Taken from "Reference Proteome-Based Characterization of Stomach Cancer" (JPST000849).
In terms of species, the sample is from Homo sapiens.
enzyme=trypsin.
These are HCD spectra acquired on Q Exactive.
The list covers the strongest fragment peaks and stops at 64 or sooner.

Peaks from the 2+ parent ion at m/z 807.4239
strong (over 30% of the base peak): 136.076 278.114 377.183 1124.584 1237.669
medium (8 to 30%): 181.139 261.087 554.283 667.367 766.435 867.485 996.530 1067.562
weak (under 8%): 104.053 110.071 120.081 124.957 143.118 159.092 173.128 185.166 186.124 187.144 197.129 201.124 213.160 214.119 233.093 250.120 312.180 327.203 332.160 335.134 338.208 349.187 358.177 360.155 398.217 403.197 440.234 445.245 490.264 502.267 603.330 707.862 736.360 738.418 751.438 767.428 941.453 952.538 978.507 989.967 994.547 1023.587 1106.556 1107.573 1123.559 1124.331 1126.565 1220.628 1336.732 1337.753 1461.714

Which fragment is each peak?
181.139 y1 +R(+6.02), 312.180 y2 +M, 554.283 y4 +NQ, 667.367 y5 +L, 766.435 y6 +V, 867.485 y7 +T, 996.530 y8 +E, 1067.562 y9 +A, 1124.584 y10 +G, 1237.669 y11 +L, 1336.732 y12 +V, 278.114 b2 +YN, 377.183 b3 +V, 490.264 b4 +L, 978.507 y8-H2O, 261.087 b2-NH3, 360.155 b3-NH3, 250.120 a2, 349.187 a3, 173.128 int TV-CO, 185.166 int VL-CO, 186.124 int NV-CO, 201.124 int TV, 213.160 int VL, 214.119 int NV, 327.203 int NVL, 104.053 imm M, 136.076 imm Y

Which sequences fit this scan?
YNVLGAETVLNQMR(+6.02)
Confidence: 99%
Other contenders: n/a

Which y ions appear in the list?
y1, y2, y4, y5, y6, y7, y8, y9, y10, y11 and y12.

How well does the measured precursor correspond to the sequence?
The m/z calculates to 807.4242, so the error is -0.4 ppm.

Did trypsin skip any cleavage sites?
Missed cleavages: none.

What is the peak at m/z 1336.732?
For m/z 1336.732, the assignment is y12: the last 12 residues (VLGAETVLNQMR), charge 1+.